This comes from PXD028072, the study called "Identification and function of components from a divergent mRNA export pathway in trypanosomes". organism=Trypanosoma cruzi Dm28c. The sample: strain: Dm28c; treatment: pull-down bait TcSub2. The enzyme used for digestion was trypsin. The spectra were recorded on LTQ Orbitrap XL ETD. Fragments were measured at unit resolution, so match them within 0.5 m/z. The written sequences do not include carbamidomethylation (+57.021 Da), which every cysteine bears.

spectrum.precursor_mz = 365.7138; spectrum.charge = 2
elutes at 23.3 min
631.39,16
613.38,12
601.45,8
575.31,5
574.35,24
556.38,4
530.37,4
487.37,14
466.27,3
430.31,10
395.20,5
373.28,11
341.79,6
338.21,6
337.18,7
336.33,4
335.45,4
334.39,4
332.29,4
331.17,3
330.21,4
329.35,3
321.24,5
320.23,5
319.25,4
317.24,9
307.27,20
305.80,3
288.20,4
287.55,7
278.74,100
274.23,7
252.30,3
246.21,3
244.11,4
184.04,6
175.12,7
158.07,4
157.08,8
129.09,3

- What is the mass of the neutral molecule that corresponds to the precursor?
  Evaluating 2 × (m/z − 1.00728) gives 729.413 Da.

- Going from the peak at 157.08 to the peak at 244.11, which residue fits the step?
  The observed gap, 87.03, agrees with the residue mass of serine (S), 87.03.

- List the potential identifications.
  VGSGGVVR
Conf.: 0.99

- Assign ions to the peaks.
  a2 at 129.09, b2 at 157.08, y1 at 175.12, b3 at 244.11, y2 at 274.23, y6-H2O^2+ at 278.74, y7-H2O^2+ at 307.27, a5 at 330.21, y3 at 373.28, y4 at 430.31, y5 at 487.37, y6 at 574.35, y6 isotope at 575.31, y7-H2O at 613.38, y7 at 631.39

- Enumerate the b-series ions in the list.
  b2 and b3.

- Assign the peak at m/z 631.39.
  m/z 631.39 is assigned as y7, that is, the last 7 residues (GSGGVVR), charge 1+.

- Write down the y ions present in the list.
  y1, y2, y3, y4, y5, y6 and y7.

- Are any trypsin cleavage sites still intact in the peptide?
  None were missed.